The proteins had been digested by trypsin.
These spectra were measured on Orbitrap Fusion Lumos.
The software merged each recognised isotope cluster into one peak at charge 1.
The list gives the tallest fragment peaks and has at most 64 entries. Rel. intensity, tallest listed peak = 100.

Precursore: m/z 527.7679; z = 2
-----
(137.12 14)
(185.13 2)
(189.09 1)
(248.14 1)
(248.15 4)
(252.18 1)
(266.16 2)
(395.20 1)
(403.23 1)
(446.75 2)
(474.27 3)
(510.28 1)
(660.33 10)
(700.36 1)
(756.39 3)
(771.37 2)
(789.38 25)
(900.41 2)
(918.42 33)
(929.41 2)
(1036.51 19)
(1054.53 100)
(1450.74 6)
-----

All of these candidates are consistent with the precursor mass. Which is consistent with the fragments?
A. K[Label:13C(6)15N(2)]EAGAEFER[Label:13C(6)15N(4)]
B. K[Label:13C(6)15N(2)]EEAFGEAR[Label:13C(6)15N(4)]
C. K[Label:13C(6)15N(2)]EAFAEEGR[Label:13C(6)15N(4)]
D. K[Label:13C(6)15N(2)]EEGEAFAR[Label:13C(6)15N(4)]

Option D. For the b and y ions, the match counts are 4 for A, 6 for B, 4 for C and 8 for D.

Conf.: 99%
Interpreted peaks: y_1+ = 185.13, b_2-H2O+ = 248.15, b_2+ = 266.16, b_3+ = 395.20, y_3+ = 403.23, y_4+ = 474.27, y_6+ = 660.33, y_7-H2O+ = 771.37, y_7+ = 789.38, y_8-H2O+ = 900.41, y_8+ = 918.42, precursor+ = 1054.53